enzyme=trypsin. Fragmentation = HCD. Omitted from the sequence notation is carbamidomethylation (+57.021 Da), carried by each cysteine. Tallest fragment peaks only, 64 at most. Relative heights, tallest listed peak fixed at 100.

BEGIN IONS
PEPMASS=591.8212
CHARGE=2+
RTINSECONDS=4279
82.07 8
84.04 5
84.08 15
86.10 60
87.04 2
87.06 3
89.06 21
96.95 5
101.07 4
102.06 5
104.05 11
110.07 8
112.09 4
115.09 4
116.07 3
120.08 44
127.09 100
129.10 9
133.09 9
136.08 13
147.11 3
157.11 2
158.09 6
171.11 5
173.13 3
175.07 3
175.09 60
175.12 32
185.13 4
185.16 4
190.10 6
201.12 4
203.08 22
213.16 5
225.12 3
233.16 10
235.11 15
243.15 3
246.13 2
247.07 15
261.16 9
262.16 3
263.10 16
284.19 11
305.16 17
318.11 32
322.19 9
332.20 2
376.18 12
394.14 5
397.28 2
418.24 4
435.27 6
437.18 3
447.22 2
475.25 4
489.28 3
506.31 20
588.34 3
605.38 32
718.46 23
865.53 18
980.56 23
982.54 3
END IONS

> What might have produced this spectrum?
AMDFLVALFR (prob. 0.99)

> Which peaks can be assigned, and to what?
175.12 y1+
322.19 y2+
435.27 y3+
506.31 y4+
605.38 y5+
718.46 y6+
865.53 y7+
980.56 y8+
203.08 b2+
318.11 b3+
157.11 y1-H2O+
158.09 y1-NH3+
305.16 y2-NH3+
418.24 y3-NH3+
489.28 y4-NH3+
588.34 y5-NH3+
175.09 a2+
171.11 int. VA
185.13 int. AL
185.16 int. LV-CO
213.16 int. LV
233.16 int. FL-CO
235.11 int. DF-CO
247.07 int. MD
261.16 int. FL
263.10 int. DF
284.19 int. LVA
332.20 int. ALF
376.18 int. DFL
394.14 int. MDF
397.28 int. LVAL
475.25 int. DFLV
86.10 imm(L/I)
104.05 imm(M)
112.09 imm(R-NH3)
120.08 imm(F)

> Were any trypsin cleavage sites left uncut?
The peptide contains none.

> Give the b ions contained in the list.
b2 and b3.

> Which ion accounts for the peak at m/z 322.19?
The peak at m/z 322.19 is the ion y2+, which here means the last 2 residues (FR), charge 1+.